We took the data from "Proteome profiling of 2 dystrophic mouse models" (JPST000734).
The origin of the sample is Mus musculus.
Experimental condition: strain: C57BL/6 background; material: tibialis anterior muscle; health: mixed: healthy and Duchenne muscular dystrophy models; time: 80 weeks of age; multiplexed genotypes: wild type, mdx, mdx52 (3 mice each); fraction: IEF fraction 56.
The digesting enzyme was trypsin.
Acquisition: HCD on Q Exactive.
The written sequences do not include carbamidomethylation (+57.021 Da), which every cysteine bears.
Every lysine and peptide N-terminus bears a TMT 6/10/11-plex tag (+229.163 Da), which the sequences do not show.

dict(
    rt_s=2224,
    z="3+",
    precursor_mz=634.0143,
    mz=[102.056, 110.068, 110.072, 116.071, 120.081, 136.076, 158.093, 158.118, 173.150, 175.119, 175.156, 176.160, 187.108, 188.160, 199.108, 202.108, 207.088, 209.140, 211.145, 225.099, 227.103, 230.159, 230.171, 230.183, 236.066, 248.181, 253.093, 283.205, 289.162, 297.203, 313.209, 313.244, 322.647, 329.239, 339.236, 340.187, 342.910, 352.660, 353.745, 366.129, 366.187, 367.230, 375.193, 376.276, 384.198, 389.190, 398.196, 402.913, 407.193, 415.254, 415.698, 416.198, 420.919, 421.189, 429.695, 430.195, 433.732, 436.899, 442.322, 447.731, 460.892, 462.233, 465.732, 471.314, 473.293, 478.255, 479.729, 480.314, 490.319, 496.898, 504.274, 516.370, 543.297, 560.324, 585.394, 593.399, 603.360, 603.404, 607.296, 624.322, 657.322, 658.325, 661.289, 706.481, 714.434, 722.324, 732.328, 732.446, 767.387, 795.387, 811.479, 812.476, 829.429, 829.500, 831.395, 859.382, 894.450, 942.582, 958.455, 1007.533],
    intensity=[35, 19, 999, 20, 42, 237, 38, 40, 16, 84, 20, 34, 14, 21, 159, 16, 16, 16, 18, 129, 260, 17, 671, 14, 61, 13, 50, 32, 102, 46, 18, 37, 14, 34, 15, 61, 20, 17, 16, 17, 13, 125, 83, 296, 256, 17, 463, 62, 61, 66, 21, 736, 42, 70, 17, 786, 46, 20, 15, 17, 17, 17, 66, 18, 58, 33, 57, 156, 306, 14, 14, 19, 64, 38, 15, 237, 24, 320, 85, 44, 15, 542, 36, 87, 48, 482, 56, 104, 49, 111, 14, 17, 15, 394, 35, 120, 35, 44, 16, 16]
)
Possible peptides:
1. M(+15.99)TEDHVLPELNK (confidence 0.99)
PTMs: oxidation on M1; Elemental formula: C77[13C]8H140N18[15N]2O26S; Monoisotopic mass: 1899.0177 Da; Intensity explained: 61%; Backbone bonds with an ion: 10 of 11; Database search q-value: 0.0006; Species: Mus musculus
Interpreted peaks:
imm H	110.072
b5²⁺	430.195
intact tag	230.171
b4-CH4SO	658.325
b4	722.324
y5	829.500
y3	603.404
y2	490.319
y1	376.276
int. PE	227.103
int. PE-CO	199.108
int. DH-CO	225.099
b5	859.382
b5-CH4SO	795.387
y4	732.446
b3	607.296
b5-H2O²⁺	421.189
y5²⁺	415.254
b3-CH4SO	543.297
int. LPE	340.187
y2-NH3	473.293
b6²⁺	479.729
int. DH	253.093
y4-H2O	714.434
y6	942.582
imm E	102.056
b6-CH4SO	894.450
b2	478.255
int. LP	211.145
y5-NH3	812.476
b7-CH4SO	1007.533
b6	958.455
y3-H2O	585.394